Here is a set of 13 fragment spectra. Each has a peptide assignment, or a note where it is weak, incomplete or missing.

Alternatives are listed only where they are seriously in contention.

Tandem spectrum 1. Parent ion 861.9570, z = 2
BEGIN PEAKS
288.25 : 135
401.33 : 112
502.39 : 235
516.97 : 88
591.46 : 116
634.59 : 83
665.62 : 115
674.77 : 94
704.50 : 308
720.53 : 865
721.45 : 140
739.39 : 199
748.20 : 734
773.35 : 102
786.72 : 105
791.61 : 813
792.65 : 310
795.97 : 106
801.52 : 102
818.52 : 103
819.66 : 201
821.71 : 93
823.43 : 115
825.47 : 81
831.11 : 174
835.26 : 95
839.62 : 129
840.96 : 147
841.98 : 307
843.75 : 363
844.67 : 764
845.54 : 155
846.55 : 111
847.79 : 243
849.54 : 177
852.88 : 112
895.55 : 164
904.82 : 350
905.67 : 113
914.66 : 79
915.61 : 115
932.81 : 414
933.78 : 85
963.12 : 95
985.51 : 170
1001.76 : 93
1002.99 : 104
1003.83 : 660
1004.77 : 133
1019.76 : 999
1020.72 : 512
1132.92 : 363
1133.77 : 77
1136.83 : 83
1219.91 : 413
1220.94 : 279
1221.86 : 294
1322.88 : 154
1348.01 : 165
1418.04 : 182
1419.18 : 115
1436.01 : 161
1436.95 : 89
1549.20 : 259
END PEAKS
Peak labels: y2 +LR = 288.25, y3 +L = 401.33, y4 +T = 502.39, y5 +W[Dioxidation] = 720.53, y6 +A = 791.61, y7 +L = 904.82, y8 +D = 1019.76, y9 +L = 1132.92, y10 +S = 1219.91, y11 +Q = 1348.01, y11²⁺ = 674.77, y12²⁺ +F = 748.20, b5 = 591.46, b6 +L = 704.50, b7 +D = 819.66, b8 +L = 932.81, b9 +A = 1003.83, b10 +W[Dioxidation] = 1221.86, b11 +T = 1322.88, b12 +L = 1436.01, b13 +L = 1549.20, y8-H2O = 1001.76, b7-H2O = 801.52, b8-H2O = 914.66, b8-NH3 = 915.61, b12-H2O = 1418.04, y5 iso1 = 721.45, y6 iso1 = 792.65, y7 iso1 = 905.67, b8 iso1 = 933.78, b9 iso1 = 1004.77, y8 iso1 = 1020.72, y9 iso1 = 1133.77, y10 iso1 = 1220.94, b12-H2O iso1 = 1419.18, b12 iso1 = 1436.95
Rank 1: DIFQSLDLAW[Dioxidation]TLLR (90%)

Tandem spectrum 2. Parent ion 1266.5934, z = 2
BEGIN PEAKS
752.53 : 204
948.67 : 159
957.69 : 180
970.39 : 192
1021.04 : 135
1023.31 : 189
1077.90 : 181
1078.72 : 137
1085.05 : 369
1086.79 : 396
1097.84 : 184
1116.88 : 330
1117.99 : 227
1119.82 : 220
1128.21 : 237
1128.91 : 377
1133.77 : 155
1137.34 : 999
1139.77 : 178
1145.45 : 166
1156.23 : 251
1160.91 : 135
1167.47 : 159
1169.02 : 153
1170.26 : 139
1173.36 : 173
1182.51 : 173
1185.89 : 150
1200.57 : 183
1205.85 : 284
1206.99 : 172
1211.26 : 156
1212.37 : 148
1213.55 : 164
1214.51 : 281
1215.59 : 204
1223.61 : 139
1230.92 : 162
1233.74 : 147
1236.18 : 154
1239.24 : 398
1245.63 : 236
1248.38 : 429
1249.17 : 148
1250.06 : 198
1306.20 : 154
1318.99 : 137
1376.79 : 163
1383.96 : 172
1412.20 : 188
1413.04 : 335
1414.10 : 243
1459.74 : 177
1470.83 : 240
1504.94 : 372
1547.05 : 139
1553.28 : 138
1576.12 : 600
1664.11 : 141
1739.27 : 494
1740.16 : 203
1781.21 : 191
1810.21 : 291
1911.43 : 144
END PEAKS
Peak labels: y9 = 957.69, y17 = 1781.21, b7 = 752.53, b9 +PV = 948.67, b11 +AN = 1133.77, b13 +NA = 1318.99, b14 +W = 1504.94, b15 +A = 1576.12, b16 +Y = 1739.27, b17 +A = 1810.21, b20²⁺ +TNF = 1086.79, b21²⁺ +T = 1137.34, b11-NH3 = 1116.88, b12-NH3 = 1230.92, b23²⁺ or y11 = 1214.51, b11-NH3 iso1 = 1117.99, b16 iso1 = 1740.16
Rank 1: LSDHLADPVANNAWAYATNFTPGS (75%); none of these (25%)

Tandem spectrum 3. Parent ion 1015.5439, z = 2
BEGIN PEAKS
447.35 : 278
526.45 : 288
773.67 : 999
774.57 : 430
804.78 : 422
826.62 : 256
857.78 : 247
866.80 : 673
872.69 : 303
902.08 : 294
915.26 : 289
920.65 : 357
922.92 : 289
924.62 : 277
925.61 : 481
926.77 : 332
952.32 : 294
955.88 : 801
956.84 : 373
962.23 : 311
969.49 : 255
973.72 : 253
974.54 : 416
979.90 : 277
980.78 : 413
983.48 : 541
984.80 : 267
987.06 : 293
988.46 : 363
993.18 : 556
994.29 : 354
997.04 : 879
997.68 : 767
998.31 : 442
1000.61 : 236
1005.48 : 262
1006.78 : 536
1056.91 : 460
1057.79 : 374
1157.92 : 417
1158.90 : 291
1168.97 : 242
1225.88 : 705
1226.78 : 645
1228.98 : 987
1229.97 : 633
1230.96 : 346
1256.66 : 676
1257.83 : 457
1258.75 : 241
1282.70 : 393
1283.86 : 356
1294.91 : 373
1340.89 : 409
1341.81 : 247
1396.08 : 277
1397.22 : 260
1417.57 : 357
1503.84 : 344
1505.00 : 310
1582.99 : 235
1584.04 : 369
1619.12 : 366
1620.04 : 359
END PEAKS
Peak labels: y9 = 955.88, y10 +T = 1056.91, y11 +T = 1157.92, y12 +H = 1294.91, y13 +T = 1396.08, y17²⁺ = 915.26, b8 = 872.69, b9 +T = 973.72, y9 iso1 = 956.84, y10 iso1 = 1057.79, y11 iso1 = 1158.90, y13 iso1 = 1397.22
Rank 1: SITGFQTHTTPVLLATGER with an M+1 precursor (60%); none of these (40%)

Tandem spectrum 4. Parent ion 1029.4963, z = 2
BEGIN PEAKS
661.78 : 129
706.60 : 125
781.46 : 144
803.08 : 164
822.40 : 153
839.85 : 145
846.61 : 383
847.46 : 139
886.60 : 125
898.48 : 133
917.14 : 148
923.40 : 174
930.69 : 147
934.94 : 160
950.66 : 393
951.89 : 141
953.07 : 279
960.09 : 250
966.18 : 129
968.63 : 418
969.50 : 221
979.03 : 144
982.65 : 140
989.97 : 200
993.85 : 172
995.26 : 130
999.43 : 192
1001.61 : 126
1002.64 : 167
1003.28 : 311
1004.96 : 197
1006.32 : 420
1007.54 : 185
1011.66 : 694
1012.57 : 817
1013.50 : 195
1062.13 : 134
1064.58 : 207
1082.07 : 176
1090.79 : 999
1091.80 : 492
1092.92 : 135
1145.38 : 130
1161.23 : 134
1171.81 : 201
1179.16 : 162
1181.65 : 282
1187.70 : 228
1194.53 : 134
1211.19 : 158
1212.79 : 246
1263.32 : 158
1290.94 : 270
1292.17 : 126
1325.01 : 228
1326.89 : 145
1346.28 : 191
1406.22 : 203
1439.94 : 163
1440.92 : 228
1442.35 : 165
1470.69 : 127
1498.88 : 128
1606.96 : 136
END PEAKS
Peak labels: y7 = 846.61, y8 +F = 993.85, y9 +P = 1090.79, y11 +SF = 1325.01, y12 +D = 1439.94, b8 = 968.63, b10 +PF = 1212.79, b14 = 1606.96, b8-H2O = 950.66, a6 = 706.60, y7 iso1 = 847.46, b8 iso1 = 969.50, y9 iso1 = 1091.80
Rank 1: DFEVQDSFPFPIALSW[Dioxidation]K (35%); none of these (65%)

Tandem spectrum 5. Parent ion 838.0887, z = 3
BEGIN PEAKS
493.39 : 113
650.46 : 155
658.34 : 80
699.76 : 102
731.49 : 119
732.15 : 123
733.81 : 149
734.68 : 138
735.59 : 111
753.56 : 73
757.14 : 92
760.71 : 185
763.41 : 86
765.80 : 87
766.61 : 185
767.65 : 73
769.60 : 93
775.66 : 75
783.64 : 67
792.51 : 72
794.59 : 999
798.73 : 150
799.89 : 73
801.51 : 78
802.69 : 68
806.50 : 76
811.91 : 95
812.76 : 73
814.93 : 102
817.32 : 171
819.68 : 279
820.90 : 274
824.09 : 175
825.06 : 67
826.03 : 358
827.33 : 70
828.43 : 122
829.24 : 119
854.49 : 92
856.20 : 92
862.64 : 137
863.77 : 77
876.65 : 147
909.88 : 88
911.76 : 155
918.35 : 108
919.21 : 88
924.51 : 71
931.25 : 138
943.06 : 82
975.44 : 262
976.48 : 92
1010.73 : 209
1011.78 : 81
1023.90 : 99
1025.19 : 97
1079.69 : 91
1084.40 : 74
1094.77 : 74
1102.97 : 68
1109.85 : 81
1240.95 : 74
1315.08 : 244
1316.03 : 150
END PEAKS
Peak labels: y4 = 493.39, y9 = 862.64, b16²⁺ = 769.60, b17²⁺ +L = 826.03, b18²⁺ +G = 854.49, b23²⁺ = 1084.40, b6-H2O = 650.46, b16-H2O²⁺ = 760.71, b21²⁺ or y10 = 975.44, b22²⁺ or b10 = 1010.73, y9 iso1 = 863.77
Rank 1: EGNFYGGN[Deamidated]GIVGAQTALGAGLAFAQK (45%); EGN[Deamidated]FYGGNGIVGAQTALGAGLAFAQK (5%); none of these (50%)
Localization is not certain.

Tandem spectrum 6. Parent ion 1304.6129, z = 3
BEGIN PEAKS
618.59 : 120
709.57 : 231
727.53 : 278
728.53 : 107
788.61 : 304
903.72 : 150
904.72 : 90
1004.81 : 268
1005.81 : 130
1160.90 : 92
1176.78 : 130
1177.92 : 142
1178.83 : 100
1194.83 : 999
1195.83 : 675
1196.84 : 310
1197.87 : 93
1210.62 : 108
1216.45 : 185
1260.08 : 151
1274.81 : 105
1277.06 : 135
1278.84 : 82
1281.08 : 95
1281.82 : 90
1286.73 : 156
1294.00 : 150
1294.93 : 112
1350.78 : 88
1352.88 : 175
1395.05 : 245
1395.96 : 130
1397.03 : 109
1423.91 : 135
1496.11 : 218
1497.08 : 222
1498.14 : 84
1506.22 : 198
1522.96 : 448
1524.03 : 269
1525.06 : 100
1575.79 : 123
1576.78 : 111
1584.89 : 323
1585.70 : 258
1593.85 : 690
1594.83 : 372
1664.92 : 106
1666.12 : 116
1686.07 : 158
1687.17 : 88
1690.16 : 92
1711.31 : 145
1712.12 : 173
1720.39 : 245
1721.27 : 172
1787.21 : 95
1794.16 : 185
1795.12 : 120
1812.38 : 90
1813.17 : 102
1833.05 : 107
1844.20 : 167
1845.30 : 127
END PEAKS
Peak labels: no ion series assigned
Rank 1: unassigned

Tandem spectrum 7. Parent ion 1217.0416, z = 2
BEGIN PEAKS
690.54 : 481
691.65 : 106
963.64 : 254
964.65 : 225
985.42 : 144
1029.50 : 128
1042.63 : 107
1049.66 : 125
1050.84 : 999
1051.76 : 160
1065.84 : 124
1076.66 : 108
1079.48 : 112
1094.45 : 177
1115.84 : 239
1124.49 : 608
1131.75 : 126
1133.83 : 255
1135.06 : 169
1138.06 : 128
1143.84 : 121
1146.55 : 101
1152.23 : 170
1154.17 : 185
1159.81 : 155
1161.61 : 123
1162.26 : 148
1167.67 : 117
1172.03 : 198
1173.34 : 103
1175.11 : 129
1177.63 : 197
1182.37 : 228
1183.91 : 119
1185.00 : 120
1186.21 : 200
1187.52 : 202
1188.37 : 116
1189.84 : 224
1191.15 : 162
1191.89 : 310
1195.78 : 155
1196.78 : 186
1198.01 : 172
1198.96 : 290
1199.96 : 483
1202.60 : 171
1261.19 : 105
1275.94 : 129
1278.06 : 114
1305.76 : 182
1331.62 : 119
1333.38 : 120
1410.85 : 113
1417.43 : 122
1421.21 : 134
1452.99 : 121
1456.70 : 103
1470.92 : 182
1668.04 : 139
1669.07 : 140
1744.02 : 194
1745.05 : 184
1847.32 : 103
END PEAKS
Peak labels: y6 = 690.54, y9 +SAD = 963.64, y10 +L = 1076.66, y11 +G = 1133.83, y13 +TA = 1305.76, y16 +GW[Trp->Kynurenin]D = 1668.04, y20²⁺ = 1050.84, y21²⁺ +F = 1124.49, b14 = 1470.92, b17 +SAD = 1744.02, y6 iso1 = 691.65, y16 iso1 = 1669.07, b17 iso1 = 1745.05
Rank 1: GEFPGDYGW[Trp->Kynurenin]DTAGLSADPEAFAR (35%); none of these (65%)

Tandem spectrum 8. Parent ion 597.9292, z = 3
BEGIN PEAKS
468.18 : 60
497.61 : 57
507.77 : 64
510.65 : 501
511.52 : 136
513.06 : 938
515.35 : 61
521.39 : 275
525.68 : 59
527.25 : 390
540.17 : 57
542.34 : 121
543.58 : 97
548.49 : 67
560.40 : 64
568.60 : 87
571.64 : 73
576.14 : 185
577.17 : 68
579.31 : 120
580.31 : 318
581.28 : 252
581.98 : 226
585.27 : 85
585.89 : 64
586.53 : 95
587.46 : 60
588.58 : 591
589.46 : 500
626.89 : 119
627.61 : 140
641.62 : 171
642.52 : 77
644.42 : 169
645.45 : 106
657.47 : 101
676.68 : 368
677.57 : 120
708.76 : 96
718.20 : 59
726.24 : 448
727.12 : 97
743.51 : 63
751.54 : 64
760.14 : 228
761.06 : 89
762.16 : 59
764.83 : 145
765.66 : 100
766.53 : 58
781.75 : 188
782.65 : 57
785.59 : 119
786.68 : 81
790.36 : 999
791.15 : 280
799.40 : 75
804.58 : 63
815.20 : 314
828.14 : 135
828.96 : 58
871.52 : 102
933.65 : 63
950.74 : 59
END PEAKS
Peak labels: y4 = 542.34, y8²⁺ = 568.60, y12²⁺ = 799.40, y13²⁺ +G = 828.14, b6 = 657.47
Rank 1: HGYIGEFEW[Dioxidation]VDDHR (85%); none of these (15%)

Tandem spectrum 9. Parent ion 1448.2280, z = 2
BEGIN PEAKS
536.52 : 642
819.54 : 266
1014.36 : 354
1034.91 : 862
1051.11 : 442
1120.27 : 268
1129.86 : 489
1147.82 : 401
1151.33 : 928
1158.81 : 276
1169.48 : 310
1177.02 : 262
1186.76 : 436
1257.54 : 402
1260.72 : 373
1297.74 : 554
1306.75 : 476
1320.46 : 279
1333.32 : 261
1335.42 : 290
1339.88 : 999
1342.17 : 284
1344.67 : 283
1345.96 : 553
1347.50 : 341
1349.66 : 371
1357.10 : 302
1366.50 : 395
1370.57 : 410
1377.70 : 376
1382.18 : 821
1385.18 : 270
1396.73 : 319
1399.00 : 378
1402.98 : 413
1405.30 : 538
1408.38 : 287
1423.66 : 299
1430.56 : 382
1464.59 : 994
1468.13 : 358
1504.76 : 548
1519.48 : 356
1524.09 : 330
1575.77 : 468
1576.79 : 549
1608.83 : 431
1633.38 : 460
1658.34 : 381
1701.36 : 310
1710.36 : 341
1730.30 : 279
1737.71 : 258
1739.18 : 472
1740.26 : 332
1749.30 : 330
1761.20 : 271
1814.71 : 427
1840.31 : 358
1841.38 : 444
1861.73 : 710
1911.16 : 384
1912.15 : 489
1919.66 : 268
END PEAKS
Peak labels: y4 = 536.52, y9 = 1034.91, y10 +L = 1147.82, y11 +L = 1260.72, y14 +EDA = 1575.77, y15 +Y = 1739.18, y16 +T = 1840.31, y17 +A = 1911.16, y24²⁺ = 1342.17, y25²⁺ +I = 1399.00, y24-H2O²⁺ = 1333.32, y14 iso1 = 1576.79, y15 iso1 = 1740.26, y16 iso1 = 1841.38, y17 iso1 = 1912.15
Rank 1: VIENAN[Deamidated]VIMATYEDALLGDVQVYPEK (35%); VIEN[Deamidated]ANVIMATYEDALLGDVQVYPEK (30%); none of these (35%)
Localization is not certain.

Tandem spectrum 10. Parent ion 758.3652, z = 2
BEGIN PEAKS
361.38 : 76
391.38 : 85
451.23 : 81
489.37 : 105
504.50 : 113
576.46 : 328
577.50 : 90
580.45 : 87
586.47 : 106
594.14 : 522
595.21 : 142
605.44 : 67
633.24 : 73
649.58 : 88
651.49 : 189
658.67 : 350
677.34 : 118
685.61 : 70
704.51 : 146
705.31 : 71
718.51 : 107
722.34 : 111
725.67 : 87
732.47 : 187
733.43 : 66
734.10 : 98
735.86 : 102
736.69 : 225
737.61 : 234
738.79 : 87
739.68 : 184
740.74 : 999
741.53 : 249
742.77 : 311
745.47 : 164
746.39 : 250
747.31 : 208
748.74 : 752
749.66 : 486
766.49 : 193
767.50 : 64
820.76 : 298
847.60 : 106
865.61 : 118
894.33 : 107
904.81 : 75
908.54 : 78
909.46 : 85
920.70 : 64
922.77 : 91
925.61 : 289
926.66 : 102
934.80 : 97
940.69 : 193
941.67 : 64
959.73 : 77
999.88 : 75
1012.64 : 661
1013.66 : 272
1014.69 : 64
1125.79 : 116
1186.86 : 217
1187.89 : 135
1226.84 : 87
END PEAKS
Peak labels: y3 +ADR = 361.38, y4 +Q = 489.37, y5 +S = 576.46, y7 +YW = 925.61, y8 +S = 1012.64, y9 +L = 1125.79, y10²⁺ +W[Trp->Kynurenin] = 658.67, b3 +SIW[Trp->Kynurenin] = 391.38, b4 +L = 504.50, b7 +SYW = 940.69, b10 +SQA = 1226.84, y6-NH3 = 745.47, y7-NH3 = 908.54, y5 iso1 = 577.50, y7 iso1 = 926.66, b7 iso1 = 941.67, y8 iso1 = 1013.66
Rank 1: SIW[Trp->Kynurenin]LSYWSQADR (90%)

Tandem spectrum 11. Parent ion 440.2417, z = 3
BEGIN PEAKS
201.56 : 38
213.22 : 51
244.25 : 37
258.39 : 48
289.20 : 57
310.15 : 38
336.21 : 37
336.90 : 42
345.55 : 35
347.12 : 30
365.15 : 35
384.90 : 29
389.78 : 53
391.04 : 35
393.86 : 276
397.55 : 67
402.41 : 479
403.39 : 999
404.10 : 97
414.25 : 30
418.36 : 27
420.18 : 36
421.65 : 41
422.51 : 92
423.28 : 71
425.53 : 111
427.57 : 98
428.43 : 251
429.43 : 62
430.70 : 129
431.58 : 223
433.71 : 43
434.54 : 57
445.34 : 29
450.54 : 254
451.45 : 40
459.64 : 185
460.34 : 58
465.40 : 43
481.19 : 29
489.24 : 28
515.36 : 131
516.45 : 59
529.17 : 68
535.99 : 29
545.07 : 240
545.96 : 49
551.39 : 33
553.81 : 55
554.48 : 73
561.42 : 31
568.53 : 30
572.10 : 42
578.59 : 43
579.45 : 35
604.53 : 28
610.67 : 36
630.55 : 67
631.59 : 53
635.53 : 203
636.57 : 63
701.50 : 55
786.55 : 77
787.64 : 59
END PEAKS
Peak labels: y3 +INR = 402.41, y4 +I = 515.36, y5 +D = 630.55, y6 +A = 701.50, b2 +VI = 213.22, b4 +NT = 428.43, b8²⁺ = 459.64, y9-H2O²⁺ = 545.07, b7-H2O²⁺ = 393.86, b8-H2O²⁺ = 450.54, b4 iso1 = 429.43, y4 iso1 = 516.45
Rank 1: VINTW[Trp->Kynurenin]ADIINR (85%); none of these (15%)

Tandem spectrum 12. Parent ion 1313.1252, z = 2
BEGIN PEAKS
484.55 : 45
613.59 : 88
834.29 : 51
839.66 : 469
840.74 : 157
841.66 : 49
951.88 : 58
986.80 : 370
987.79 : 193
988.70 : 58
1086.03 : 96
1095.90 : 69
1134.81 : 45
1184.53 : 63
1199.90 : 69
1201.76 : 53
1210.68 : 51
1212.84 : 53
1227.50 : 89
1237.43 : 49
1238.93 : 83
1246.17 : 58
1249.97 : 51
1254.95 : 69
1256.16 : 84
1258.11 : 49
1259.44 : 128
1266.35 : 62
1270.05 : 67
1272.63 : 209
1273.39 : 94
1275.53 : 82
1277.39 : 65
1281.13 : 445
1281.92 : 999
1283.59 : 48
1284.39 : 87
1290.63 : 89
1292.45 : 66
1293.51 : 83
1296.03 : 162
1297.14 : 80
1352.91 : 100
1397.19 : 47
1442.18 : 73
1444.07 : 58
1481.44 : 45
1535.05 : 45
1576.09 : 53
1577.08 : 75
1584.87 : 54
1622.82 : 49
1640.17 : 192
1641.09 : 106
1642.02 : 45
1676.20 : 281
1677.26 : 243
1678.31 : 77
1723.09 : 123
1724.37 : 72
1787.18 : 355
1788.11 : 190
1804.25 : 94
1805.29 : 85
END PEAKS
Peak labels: y4 = 484.55, y5 +E = 613.59, y7 +PE = 839.66, y8 +F = 986.80, y9 +V = 1086.03, y12 +ENL = 1442.18, y14 +PH = 1676.20, y15 +Q = 1804.25, b14 = 1640.17, b15 +F = 1787.18, y7 iso1 = 840.74, y8 iso1 = 987.79, b14 iso1 = 1641.09, y14 iso1 = 1677.26, b15 iso1 = 1788.11, y15 iso1 = 1805.29
Rank 1: AW[Dioxidation]M[Oxidation]AAQDQPHENLVFPEEVLPR (35%); none of these (65%)

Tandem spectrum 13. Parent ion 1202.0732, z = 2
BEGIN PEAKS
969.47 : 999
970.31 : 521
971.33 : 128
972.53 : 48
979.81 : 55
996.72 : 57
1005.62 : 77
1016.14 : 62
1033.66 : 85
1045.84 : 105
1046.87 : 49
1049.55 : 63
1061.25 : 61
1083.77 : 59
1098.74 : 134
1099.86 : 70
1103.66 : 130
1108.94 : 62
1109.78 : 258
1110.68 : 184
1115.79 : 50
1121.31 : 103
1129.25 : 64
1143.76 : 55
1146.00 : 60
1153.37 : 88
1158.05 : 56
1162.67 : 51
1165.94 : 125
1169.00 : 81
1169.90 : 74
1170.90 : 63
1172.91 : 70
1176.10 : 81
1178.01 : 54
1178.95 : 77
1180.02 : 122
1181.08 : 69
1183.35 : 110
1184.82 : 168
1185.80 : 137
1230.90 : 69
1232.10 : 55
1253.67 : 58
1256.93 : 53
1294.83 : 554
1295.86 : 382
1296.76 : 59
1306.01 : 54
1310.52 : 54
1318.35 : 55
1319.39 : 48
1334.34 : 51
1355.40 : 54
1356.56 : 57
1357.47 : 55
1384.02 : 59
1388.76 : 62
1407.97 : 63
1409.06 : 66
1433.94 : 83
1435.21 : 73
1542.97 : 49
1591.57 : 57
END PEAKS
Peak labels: no ion series assigned
Rank 1: not identified

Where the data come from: Species: Selaginella moellendorffii. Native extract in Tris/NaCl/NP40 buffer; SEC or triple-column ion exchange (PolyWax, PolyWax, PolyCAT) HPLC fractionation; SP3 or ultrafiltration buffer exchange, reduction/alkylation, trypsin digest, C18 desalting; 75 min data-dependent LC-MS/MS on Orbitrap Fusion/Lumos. The enzyme used for digestion was trypsin. MS used: Orbitrap Fusion Lumos. Fragment tolerance: 0.5 m/z.